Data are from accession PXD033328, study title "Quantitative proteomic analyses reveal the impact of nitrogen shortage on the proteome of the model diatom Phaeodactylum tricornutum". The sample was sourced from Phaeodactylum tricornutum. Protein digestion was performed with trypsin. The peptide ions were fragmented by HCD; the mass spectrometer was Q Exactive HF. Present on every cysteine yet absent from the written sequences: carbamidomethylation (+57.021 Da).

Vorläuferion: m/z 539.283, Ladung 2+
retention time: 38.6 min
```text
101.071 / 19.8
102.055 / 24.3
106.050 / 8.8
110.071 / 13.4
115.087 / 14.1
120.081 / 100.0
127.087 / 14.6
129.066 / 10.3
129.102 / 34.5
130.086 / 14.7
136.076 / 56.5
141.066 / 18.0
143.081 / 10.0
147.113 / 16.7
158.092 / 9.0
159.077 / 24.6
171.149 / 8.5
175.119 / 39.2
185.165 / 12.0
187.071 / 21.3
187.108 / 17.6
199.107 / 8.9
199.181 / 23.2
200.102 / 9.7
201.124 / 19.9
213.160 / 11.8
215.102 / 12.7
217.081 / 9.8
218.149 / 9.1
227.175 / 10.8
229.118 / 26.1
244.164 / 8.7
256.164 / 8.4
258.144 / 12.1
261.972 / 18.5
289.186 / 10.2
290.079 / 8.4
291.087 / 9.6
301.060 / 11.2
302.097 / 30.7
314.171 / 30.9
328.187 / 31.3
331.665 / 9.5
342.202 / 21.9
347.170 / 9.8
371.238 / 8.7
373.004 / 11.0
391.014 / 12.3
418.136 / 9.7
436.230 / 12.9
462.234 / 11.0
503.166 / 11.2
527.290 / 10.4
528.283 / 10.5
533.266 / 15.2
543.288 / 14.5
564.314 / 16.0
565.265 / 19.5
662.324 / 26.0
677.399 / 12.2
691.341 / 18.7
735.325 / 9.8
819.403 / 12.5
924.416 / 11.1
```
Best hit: ADDVIFQAAK
P(correct): 0.99
Elemental formula: C48H76N12O16; Monoisotopic mass: 1076.5502 Da; Share of listed intensity explained: 34%; Organism: Phaeodactylum tricornutum
What each peak is: y_1 +K = 147.113 | y_2 +A = 218.149 | y_3 +A = 289.186 | y_5 +FQ = 564.314 | y_6 +I = 677.399 | b_2 +AD = 187.071 | b_3 +D = 302.097 | y_1-H2O = 129.102 | y_1-NH3 = 130.086 | y_2-NH3 = 201.124 | a_2 = 159.077 | int(DVI) = 328.187 | int(FQA) = 347.170 | imm. Q = 101.071 | imm. F = 120.081